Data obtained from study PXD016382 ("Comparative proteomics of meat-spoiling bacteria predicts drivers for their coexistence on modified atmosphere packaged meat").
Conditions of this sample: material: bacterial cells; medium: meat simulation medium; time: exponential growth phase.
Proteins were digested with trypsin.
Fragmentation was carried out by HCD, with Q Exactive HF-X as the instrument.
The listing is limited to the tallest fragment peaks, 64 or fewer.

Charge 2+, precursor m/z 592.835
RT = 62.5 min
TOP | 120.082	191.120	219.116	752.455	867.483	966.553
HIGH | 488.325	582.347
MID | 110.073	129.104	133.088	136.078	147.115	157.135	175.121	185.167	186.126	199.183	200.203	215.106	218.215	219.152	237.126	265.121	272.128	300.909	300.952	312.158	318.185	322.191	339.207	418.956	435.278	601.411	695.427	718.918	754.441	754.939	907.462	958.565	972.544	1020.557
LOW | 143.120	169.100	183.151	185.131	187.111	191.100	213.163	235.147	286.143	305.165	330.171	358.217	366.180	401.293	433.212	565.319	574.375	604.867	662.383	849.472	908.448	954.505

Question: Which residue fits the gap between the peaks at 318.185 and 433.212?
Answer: Measured gap 115.027 versus residue mass 115.027: a match to aspartate (D).

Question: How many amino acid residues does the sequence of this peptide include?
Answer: Residues: 10.

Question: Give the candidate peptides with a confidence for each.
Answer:
  AFVDGIFIFR 0.99

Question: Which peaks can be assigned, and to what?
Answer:
m/z 120.082: immonium F
m/z 175.121: y1
m/z 187.111: int(VD-CO)
m/z 191.120: a2
m/z 215.106: int(VD)
m/z 219.116: b2
m/z 272.128: int(VDG)
m/z 286.143: int(DGI)
m/z 305.165: y2-NH3
m/z 318.185: b3
m/z 322.191: y2
m/z 433.212: b4
m/z 435.278: y3
m/z 565.319: y4-NH3
m/z 582.347: y4
m/z 695.427: y5
m/z 752.455: y6
m/z 849.472: y7-H2O
m/z 867.483: y7
m/z 966.553: y8